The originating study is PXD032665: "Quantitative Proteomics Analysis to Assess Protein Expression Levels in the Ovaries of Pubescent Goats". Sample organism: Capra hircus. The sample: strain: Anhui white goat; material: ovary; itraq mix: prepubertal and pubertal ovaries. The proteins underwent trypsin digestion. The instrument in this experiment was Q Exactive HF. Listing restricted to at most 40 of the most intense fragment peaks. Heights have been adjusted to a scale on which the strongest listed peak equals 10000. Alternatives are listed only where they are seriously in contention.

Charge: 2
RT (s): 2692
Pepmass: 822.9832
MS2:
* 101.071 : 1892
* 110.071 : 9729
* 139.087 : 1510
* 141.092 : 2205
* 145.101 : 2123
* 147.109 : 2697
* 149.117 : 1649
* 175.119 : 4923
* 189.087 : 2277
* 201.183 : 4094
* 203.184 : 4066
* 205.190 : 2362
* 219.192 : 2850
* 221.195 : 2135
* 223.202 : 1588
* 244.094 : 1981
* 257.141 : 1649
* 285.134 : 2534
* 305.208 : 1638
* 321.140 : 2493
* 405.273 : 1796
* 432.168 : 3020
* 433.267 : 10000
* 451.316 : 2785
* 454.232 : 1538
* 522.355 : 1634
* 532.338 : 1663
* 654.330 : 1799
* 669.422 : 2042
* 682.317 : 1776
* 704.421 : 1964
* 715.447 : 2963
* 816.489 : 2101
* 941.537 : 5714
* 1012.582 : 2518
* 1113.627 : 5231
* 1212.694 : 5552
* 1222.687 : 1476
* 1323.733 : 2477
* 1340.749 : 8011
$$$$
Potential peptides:
1) (itraq8)-QVTAPELNSIIR - 99%
Modified residues: an iTRAQ 8-plex tag on the N-terminus
Chemical formula: C65[13C]7H125N20[15N]O22
Explained intensity: 44%
Stretches of unproven order: P5-E6, L7-I11
Peaks accounted for:
m/z 175.119: y1
m/z 715.447: y6
m/z 941.537: y8
m/z 1012.582: y9
m/z 1113.627: y10
m/z 1212.694: y11
m/z 433.267: b1
m/z 532.338: b2
m/z 704.421: b4
m/z 1340.749: b10-NH3
m/z 405.273: a1
m/z 454.232: internal-PELN
m/z 101.071: imm Q